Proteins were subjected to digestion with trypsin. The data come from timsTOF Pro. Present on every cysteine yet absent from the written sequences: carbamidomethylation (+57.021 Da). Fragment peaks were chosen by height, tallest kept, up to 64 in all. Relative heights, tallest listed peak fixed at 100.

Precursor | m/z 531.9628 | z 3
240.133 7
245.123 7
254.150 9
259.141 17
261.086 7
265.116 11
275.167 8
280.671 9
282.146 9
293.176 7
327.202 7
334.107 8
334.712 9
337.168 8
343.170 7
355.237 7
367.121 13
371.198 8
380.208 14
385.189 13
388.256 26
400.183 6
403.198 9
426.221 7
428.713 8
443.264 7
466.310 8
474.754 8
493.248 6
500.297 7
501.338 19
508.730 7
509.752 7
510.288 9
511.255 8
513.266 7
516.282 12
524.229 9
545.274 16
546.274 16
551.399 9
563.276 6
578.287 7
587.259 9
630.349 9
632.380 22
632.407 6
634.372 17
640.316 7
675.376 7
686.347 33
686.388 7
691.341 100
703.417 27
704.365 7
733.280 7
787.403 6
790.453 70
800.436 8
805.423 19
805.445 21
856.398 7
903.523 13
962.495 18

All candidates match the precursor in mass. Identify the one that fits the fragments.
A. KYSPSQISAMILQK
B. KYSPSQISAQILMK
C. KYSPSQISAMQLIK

A; KYSPSQISAMILQK. b and y ions matched in the spectrum: 11 for A, 8 for B and 9 for C.

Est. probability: 99%
Assigned peaks: 691.341 is b6, 790.453 is y7, 703.417 is y6, 388.256 is y3, 632.380 is y5, 501.338 is y4, 962.495 is b9, 545.274 is b5-H2O, 903.523 is y8, 282.146 is b5++, 403.198 is int. ISAM, 337.168 is b6-H2O++, 275.167 is y2, 513.266 is int. PSQIS, 686.388 is y6-NH3, 355.237 is int. ILQ, 443.264 is y8-H2O++, 563.276 is b5, 787.403 is b7-NH3, 400.183 is int. SPSQ